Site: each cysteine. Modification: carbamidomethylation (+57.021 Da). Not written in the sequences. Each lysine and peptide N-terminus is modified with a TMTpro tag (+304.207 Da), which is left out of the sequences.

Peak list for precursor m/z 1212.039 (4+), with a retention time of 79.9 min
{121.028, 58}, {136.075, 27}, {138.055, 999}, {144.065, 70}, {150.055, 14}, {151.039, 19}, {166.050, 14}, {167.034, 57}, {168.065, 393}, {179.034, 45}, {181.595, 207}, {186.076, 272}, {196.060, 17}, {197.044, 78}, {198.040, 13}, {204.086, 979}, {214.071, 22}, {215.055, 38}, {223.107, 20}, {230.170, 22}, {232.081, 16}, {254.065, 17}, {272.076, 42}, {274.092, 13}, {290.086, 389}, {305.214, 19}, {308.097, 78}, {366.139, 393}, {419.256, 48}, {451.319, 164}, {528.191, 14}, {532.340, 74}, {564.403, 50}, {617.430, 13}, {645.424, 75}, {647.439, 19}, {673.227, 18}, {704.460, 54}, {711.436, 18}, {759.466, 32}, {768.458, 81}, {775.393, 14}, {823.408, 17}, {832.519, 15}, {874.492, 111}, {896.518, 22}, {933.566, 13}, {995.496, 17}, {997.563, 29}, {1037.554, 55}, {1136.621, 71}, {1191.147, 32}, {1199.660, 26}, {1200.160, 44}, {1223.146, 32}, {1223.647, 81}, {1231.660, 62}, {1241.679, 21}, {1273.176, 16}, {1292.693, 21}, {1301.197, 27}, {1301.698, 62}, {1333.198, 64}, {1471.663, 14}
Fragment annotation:
y1	451.319
y2	564.403
y3	711.436
y4	768.458
y5	896.518
y6	997.563
b1	419.256
b2	532.340
b3	645.424
b4	759.466
b5	874.492
b6	1037.554
b7	1136.621
b8	1223.647
y3-CH4SO	647.439
y4-CH4SO	704.460
y5-CH4SO	832.519
y6-CH4SO	933.566
a3	617.430
HexNAc fragment	138.055
HexNAc fragment	144.065
HexNAc-2H2O	168.065
HexNAc-H2O	186.076
HexNAc	204.086
NeuGc-H2O	290.086
NeuGc	308.097
HexHexNAc	366.139
Hex2HexNAc	528.191
Y0++	1231.660
Y1++	1333.198
Imm-Y	136.075
cleaved tag	305.214
Peptide: NLINDYVSNQTQGM[Oxidation]IK carrying about 2383 Da of N-glycan of unsettled composition
How sure: fairly confident

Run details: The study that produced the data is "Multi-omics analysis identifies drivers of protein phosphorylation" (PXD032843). The sample originates from Mus musculus. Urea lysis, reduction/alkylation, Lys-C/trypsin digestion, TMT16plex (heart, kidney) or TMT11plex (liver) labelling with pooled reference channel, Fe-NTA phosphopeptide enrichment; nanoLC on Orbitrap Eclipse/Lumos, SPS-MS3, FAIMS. Experimental condition: strain: Collaborative Cross strains (mixed in multiplex); material: heart; treatment: fasted 6 hours; extract: Fe-NTA phosphopeptide enrichment; multiplexed samples: male and female mice of 58 Collaborative Cross strains plus pooled reference. The proteins were cleaved with trypsin. MS2 fragmentation method: HCD.